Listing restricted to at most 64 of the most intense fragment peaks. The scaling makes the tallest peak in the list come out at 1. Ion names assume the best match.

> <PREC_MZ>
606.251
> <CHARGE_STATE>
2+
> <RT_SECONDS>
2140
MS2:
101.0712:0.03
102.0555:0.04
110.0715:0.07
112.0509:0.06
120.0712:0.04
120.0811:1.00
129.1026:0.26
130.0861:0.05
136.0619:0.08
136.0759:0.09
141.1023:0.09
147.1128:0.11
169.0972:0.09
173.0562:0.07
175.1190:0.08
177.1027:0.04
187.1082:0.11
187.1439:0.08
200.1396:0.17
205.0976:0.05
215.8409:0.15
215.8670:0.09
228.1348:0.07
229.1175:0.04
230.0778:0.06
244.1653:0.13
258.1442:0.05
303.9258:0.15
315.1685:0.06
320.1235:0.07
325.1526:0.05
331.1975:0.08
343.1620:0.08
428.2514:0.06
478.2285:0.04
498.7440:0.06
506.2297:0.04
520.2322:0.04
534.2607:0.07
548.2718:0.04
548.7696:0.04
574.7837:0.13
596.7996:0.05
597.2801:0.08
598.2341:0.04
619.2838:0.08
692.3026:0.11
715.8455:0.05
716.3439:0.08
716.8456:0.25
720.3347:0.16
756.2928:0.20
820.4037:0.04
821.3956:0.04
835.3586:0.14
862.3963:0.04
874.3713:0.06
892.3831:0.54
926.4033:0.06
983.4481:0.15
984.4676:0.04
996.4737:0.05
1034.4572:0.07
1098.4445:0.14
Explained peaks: {"y1 +K": 147.1128, "y2 +P": 244.1653, "y3 +S": 331.1975, "y5 +C(cam)Q": 619.2838, "y6 +T": 720.3347, "y7 +D": 835.3586, "y8 +G": 892.3831, "y9^2 +F": 520.2322, "b2 +DG": 173.0562, "b3 +F": 320.1235, "y1-H2O": 129.1026, "y1-NH3": 130.0861, "y8-H2O": 874.3713, "imm(Q)": 101.0712, "imm(F)": 120.0811}
Ranked matches: {"DGFGDTC(cam)QSPK": 0.90}
PTMs: carbamidomethylation on C7 | Explained intensity: 42% | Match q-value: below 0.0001 | Order not shown by the fragments: D1-G2, C7-Q8

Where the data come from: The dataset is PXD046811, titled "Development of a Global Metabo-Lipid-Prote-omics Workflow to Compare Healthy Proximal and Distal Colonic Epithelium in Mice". Sample: Mus musculus. Peptides were produced with trypsin as the protease. Peptides were fragmented with HCD and the spectra were recorded on Q Exactive HF-X.